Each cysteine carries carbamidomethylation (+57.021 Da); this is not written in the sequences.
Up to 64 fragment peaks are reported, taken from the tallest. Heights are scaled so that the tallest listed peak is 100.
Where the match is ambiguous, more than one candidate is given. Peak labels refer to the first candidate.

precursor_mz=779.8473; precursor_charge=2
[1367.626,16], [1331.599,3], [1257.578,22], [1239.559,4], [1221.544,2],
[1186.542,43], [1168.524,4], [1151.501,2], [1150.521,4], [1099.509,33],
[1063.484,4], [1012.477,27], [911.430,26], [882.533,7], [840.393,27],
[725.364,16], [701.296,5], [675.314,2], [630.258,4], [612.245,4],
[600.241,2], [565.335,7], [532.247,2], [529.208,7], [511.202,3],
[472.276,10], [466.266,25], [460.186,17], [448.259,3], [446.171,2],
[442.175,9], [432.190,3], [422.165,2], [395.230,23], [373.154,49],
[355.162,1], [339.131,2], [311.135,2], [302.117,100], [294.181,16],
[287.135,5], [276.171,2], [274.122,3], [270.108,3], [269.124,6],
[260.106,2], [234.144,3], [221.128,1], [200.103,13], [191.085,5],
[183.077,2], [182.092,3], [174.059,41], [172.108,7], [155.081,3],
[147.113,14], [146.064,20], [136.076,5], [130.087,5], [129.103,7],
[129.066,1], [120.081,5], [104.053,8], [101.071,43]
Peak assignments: 302.117 [b2], 373.154 [b3], 1186.542 [y11], 101.071 [imm. Q], 174.059 [b1], 1099.509 [y10], 840.393 [y7], 1012.477 [y9], 911.430 [y8], 466.266 [y4], 395.230 [y3], 1257.578 [y12], 146.064 [a1], 460.186 [b4], 1367.626 [y13-18], 725.364 [y6], 294.181 [y2], 147.113 [y1], 200.103 [internal QA], 442.175 [b4-18], 104.053 [imm. M], 129.103 [y1-18], 529.208 [b5-18], 565.335 [y5], 172.108 [internal QA-28], 269.124 [internal QAS-18], 130.087 [y1-17], 701.296 [b7-18], 287.135 [internal QAS], 120.081 [imm. F], 1168.524 [y11-18], 1239.559 [y12-18], 630.258 [b6-18], 448.259 [y4-18], 274.122 [a2], 432.190 [a4], 446.171 [internal ADCV], 276.171 [y2-18], 260.106 [internal CV]
Ranked matches:
1. (+42.01)-MQASSTADCVATFK	99%
Modifications: acetylation on the N-terminus | Chemical formula: C64H103N17O24S2 | Calculated mass: 1557.6803 Da | Bonds covered: 13 of 13 | Taxon: Trypanosoma brucei | Residues the ladder does not order: none

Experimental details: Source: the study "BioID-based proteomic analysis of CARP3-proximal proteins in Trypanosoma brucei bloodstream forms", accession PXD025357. Organism: Trypanosoma brucei. The sample was digested using trypsin. Recorded on Q Exactive. These are deconvoluted peaks, so an ion of higher charge, the precursor included, can appear at its 1+ m/z.